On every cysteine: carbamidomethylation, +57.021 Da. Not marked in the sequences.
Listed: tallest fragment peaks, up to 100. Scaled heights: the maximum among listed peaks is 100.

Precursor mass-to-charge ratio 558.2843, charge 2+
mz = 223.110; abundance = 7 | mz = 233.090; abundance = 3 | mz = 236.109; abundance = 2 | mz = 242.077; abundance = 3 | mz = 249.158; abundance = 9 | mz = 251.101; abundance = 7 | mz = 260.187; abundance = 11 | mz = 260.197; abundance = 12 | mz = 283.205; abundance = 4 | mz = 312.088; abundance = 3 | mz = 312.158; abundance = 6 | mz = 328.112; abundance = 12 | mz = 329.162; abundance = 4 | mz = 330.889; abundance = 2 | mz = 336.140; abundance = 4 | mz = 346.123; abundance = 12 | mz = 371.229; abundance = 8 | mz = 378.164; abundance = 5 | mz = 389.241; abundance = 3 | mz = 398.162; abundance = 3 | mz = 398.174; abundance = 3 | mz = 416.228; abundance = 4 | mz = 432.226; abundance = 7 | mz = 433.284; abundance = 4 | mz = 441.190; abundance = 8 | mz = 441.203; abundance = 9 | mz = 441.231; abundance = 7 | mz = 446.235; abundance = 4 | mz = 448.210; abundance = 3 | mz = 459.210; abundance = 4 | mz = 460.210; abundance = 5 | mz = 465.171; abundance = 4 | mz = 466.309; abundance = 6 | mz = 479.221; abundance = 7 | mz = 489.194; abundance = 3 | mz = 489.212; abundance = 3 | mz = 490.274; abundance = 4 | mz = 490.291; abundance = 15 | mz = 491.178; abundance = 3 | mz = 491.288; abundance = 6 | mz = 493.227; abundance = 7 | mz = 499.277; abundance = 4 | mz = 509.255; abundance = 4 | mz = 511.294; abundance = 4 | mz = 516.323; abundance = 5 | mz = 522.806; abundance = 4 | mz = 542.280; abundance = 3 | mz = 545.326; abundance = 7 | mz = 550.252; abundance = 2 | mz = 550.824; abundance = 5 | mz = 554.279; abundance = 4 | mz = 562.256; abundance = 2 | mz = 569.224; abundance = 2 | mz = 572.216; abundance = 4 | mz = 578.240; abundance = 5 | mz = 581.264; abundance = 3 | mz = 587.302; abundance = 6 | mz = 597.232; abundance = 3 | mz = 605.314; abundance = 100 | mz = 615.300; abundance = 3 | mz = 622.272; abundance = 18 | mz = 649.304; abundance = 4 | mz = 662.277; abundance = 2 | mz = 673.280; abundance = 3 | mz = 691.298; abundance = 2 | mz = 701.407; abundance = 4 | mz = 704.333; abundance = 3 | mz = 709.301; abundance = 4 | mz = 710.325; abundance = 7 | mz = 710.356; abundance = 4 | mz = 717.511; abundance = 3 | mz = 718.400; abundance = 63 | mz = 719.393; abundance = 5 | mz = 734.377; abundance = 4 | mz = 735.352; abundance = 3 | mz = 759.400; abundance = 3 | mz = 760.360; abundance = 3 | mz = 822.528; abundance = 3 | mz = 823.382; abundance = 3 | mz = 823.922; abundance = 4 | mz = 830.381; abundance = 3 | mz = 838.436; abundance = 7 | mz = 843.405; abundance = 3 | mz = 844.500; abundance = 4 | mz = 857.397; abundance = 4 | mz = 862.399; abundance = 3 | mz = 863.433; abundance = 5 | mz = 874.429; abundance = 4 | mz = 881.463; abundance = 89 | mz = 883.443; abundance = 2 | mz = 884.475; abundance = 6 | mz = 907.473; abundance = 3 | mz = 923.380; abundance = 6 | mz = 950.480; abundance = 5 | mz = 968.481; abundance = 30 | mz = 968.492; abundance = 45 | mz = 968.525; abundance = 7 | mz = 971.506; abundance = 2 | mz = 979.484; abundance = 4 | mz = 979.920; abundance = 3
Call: FSYIDTELK (confident, 99%)
Chemical formula: C52H78N10O17; Error: -0.5 ppm; Matched intensity: 52%; Specificity: one end was not made by the enzyme; Residues the ladder does not order: L8-K9
Assignments:
260.197 y2
389.241 y3
490.291 y4
605.314 y5
718.400 y6
881.463 y7
441.231 y7++
968.492 y8
398.174 b3
371.229 y3-H2O
587.302 y5-H2O
432.226 y7-H2O++
950.480 y8-H2O
223.110 internal SY-CO
251.101 internal SY
328.112 internal DTE-H2O
346.123 internal DTE
459.210 internal IDTE
493.227 internal YIDT

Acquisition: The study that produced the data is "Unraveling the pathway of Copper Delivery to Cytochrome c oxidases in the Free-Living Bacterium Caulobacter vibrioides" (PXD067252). Organism: Caulobacter vibrioides NA1000. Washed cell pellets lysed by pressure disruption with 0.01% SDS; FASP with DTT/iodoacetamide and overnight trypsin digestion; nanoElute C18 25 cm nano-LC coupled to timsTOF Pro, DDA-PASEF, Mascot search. The sample: strain: NA1000; material: whole cells. Proteins were digested with trypsin. Instrument: timsTOF Pro.